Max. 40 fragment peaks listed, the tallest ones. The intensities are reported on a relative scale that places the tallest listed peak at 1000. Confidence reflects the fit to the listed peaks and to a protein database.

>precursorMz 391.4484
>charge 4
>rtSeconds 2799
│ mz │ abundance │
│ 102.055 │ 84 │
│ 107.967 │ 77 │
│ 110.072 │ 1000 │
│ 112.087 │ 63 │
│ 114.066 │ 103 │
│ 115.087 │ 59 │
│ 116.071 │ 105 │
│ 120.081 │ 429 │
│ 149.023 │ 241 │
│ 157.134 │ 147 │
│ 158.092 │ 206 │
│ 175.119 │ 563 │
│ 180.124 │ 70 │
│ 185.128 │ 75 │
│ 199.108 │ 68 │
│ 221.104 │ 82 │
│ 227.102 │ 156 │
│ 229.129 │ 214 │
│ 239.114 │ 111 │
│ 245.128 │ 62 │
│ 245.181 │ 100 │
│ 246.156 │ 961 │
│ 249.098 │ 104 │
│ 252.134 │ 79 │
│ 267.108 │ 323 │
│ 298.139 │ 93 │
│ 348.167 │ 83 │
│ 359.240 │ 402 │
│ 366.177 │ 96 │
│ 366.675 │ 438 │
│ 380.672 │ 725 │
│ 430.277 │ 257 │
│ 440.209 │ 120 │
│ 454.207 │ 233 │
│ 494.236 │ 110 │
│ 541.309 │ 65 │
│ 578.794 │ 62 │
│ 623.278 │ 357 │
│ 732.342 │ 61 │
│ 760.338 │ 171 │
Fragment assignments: 175.119 -> y1; 246.156 -> y2; 359.240 -> y3; 180.124 -> y3^2; 430.277 -> y4; 267.108 -> b2; 366.177 -> b3; 494.236 -> b4; 623.278 -> b5; 760.338 -> b6; 380.672 -> b6^2; 454.207 -> b7^2; 158.092 -> y1-17; 229.129 -> y2-17; 541.309 -> y5-18; 249.098 -> b2-18; 348.167 -> b3-18; 239.114 -> a2; 732.342 -> a6; 157.134 -> internal AL-28; 185.128 -> internal AL; 199.108 -> internal PE-28; 227.102 -> internal PE; 245.128 -> internal FP; 298.139 -> internal PEA; 102.055 -> immonium E; 110.072 -> immonium H; 112.087 -> immonium R-17; 120.081 -> immonium F
Leading candidate: HEVQEHFPEALAR (prob. 0.99)
Formula: C69H103N21O21
Calculated monoisotopic mass: 1561.7637 Da
Precursor mass error: +0.5 ppm
Intensity explained: 83%
Bond coverage: 10 of 12
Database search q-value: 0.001
Order not fixed by the main ion series: H1-E2, P8-E9

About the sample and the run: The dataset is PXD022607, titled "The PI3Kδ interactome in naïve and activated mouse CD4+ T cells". The sample material stems from Mus musculus. Protease: trypsin. MS/MS on Q Exactive Plus, fragmentation by HCD.